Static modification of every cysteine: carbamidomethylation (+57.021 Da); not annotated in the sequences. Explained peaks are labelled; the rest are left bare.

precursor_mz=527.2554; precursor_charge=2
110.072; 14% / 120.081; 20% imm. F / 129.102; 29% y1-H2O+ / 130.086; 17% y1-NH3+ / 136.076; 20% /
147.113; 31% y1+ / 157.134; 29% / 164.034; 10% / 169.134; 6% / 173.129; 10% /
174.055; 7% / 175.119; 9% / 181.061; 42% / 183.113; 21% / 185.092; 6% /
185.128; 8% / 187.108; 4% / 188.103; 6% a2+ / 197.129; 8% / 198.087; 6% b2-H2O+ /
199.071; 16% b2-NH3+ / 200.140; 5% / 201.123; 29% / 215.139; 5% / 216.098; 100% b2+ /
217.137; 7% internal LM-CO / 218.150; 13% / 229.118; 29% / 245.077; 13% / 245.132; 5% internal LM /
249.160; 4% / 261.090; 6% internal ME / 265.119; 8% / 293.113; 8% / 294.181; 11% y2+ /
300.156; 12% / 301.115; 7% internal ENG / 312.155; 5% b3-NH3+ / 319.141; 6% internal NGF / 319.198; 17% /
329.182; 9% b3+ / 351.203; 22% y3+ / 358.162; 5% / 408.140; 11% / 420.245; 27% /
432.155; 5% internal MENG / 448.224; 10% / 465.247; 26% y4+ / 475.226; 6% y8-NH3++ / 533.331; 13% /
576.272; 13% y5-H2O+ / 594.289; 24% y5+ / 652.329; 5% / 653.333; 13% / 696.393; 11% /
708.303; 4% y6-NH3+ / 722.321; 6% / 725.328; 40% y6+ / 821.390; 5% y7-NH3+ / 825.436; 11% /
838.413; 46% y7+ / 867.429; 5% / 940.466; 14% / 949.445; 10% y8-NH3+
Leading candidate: SQLMENGFK (99%)
PTMs: none; Elemental formula: C45H72N12O15S; Calculated mass: 1052.4961 Da; Error: +0.2 ppm; Backbone bonds with an ion: 7 of 8; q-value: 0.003; Measured neutral mass: 1052.496 Da; Stretches of unproven order: S1-Q2

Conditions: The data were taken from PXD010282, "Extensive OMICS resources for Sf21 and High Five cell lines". Species in the dataset: Spodoptera frugiperda and Trichoplusia ni. Sample conditions: strain: Sf21; material: cells; extract: tryptic peptides, high pH reversed-phase prefractionated; method: MaxQuant Andromeda peak list, HCD FTMS. Digestion: trypsin. The peak lists were processed by MaxQuant, which moves fragments of known charge to their 1+ m/z.